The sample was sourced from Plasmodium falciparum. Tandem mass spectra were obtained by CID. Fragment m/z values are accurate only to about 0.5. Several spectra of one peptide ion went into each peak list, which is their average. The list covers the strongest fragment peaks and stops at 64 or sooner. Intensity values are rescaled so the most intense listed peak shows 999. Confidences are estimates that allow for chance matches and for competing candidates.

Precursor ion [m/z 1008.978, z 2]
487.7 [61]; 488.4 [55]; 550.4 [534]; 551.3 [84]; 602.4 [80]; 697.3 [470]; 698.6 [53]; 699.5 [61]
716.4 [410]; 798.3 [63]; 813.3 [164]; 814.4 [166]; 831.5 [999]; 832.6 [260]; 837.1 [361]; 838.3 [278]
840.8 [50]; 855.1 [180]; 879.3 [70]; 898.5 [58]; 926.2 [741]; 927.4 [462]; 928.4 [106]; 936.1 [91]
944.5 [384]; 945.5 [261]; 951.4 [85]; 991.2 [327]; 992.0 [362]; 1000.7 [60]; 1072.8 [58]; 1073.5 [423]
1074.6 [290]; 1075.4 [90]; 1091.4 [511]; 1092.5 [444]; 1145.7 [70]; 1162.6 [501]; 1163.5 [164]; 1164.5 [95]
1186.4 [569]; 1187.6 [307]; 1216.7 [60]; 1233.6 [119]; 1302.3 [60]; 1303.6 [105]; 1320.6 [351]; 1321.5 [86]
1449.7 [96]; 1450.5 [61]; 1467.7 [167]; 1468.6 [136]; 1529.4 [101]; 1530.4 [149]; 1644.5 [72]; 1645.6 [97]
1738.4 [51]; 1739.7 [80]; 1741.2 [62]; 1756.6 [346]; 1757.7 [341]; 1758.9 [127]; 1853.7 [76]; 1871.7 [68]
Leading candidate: [+42.0106]-M[+15.9949]FNVFSAAFLDNNNINK 99%
Modified residues: acetylation on the N-terminus and oxidation on M1; Bond coverage: 12 of 16
What each peak is: 488.4: y4 | 602.4: y5 | 716.4: y6 | 831.5: y7 | 944.5: y8 | 1091.4: y9 | 1162.6: y10 | 1233.6: y11 | 1320.6: y12 | 1467.7: y13 | 840.8: y15^2 | 550.4: b4 | 697.3: b5 | 855.1: b7 | 926.2: b8 | 1073.5: b9 | 1186.4: b10 | 1529.4: b13 | 1756.6: b15 | 813.3: y7-H2O | 814.4: y7-NH3 | 1145.7: y10-NH3 | 1216.7: y11-NH3 | 1303.6: y12-NH3 | 1449.7: y13-H2O | 1739.7: b15-NH3 | 1853.7: b16-NH3 | 898.5: a8 | 551.3: b4 M+1 | 832.6: y7 M+1 | 927.4: b8 M+1 | 945.5: y8 M+1 | 1074.6: b9 M+1 | 1092.5: y9 M+1 | 1163.5: y10 M+1 | 1187.6: b10 M+1 | 1321.5: y12 M+1 | 1468.6: y13 M+1 | 1757.7: b15 M+1